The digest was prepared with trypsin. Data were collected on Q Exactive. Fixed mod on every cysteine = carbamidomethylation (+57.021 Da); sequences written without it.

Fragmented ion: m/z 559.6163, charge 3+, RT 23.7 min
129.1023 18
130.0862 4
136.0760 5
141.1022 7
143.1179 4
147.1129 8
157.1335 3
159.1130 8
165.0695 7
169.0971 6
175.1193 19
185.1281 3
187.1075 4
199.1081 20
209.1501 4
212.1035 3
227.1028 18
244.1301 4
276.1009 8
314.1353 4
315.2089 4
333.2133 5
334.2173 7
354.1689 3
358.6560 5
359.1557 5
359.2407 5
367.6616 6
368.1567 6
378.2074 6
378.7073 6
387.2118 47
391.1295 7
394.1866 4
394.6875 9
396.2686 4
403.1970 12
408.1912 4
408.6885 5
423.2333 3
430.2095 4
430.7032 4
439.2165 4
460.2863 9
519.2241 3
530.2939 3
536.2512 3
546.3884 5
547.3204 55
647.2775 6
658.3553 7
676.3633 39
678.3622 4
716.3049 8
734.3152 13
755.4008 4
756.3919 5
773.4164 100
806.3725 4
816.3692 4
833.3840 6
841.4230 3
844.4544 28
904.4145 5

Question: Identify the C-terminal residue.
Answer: R = arginine.

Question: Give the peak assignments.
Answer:
ion	m/z
int(AP-CO)	141.1022
int(AL-CO)	157.1335
int(SV-CO)	159.1130
int(AP)	169.0971
y(1)	175.1193
int(AL)	185.1281
int(SV)	187.1075
int(PE-CO)	199.1081
b(2)-CH4SO	212.1035
int(PE)	227.1028
int(DK)	244.1301
b(2)	276.1009
int(PES)	314.1353
b(6)-H2O^2	358.6560
y(3)	359.2407
b(6)^2	367.6616
y(7)-H2O^2	378.2074
y(7)^2	387.2118
b(3)	391.1295
b(7)-H2O^2	408.1912
y(4)	460.2863
b(4)	519.2241
y(5)-NH3	530.2939
y(5)	547.3204
b(5)	647.2775
y(6)-H2O	658.3553
y(6)	676.3633
b(6)-H2O	716.3049
b(6)	734.3152
y(7)-H2O	755.4008
y(7)-NH3	756.3919
y(7)	773.4164
b(7)	833.3840
y(8)	844.4544
b(8)	904.4145

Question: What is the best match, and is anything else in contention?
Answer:
- M(ox)QDKQSVAPESTALR (0.99)

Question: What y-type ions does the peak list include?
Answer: y1, y3, y4, y5, y6, y7 and y8.